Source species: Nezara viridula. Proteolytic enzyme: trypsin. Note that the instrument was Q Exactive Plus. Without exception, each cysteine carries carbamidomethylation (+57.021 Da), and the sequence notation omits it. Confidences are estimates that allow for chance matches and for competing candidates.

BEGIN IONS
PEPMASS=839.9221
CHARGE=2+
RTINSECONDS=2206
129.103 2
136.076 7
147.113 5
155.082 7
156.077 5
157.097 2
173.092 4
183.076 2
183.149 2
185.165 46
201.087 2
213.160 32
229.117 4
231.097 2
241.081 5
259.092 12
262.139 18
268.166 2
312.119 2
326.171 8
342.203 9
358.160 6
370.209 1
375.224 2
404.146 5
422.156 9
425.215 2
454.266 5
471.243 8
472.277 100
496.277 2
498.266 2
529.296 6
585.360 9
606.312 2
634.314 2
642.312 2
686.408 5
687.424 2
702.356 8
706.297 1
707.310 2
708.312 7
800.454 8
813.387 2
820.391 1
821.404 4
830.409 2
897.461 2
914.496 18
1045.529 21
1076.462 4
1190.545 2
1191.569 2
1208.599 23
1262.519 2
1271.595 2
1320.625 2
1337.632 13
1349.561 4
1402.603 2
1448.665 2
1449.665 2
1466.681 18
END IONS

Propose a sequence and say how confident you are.
LVEEYMNNTLPLDK, 99%

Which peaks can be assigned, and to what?
y1-H2O (129.10), Y immonium (136.08), y1 (147.11), a2 (185.17), b2 (213.16), VE internal (229.12), EE-CO internal (231.10), EE-H2O internal (241.08), EE internal (259.09), y2 (262.14), PLD internal (326.17), b3 (342.20), VEE internal (358.16), y3 (375.22), EEY-H2O internal (404.15), EEY internal (422.16), y4-H2O (454.27), b4 (471.24), y4 (472.28), y5 (585.36), a5 (606.31), b5 (634.31), y6 (686.41), y7 (800.45), y8-NH3 (897.46), y8 (914.50), y9 (1045.53), b9-H2O (1076.46), b10-NH3 (1190.55), y10-NH3 (1191.57), y10 (1208.60), y11-NH3 (1320.63), y11 (1337.63), y12-H2O (1448.67), y12-NH3 (1449.67), y12 (1466.68)

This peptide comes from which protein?
S-(hydroxymethyl)glutathione dehydrogenase (NEZAVI_LOCUS15397, A0A9P0HT88), residues 335 to 348.

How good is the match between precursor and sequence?
The calculated m/z comes out at 839.9215, for an error of +0.8 ppm.

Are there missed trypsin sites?
No.